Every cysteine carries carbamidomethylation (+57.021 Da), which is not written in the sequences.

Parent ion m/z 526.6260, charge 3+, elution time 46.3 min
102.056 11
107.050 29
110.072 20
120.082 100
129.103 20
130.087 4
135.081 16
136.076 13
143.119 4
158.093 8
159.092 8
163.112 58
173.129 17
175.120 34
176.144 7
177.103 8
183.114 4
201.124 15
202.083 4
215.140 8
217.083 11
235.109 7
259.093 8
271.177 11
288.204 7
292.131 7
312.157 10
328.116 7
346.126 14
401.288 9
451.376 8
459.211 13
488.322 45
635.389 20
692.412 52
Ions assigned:
m/z 120.082: immonium F
m/z 692.412: y6
m/z 488.322: y4
m/z 175.120: y1
m/z 635.389: y5
m/z 173.129: a2
m/z 201.124: b2
m/z 346.126: internal-SEE
m/z 459.211: b4
m/z 102.056: immonium E
m/z 271.177: y2-17
m/z 217.083: internal-SE
m/z 312.157: b3-18
m/z 401.288: y3
m/z 259.093: internal-EE
m/z 158.093: y1-17
m/z 292.131: internal-GFS
m/z 288.204: y2
m/z 235.109: internal-FS
m/z 328.116: internal-SEE-18
m/z 183.114: b2-18
m/z 202.083: internal-SN
Candidate peptides: {"LSEEISNLGFSLLR": "99%"}
Mods: none
Calculated mass: 1576.8461 Da
Error: +6.4 ppm
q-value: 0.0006
Protein: Serpin family A member 10 (SERPINA10, A0A5F5Q4D2)
Organism: Equus caballus
Precursor neutral mass: 1576.856 Da
Residues whose order the peaks leave open: L1-S2, I5-L8

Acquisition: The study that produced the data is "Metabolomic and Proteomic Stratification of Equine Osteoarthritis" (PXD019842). The origin of the sample is Equus caballus. Conditions of this sample: material: synovial fluid; extract: native (no depletion). Peptides were generated by digestion with trypsin. Which instrument? Q Exactive.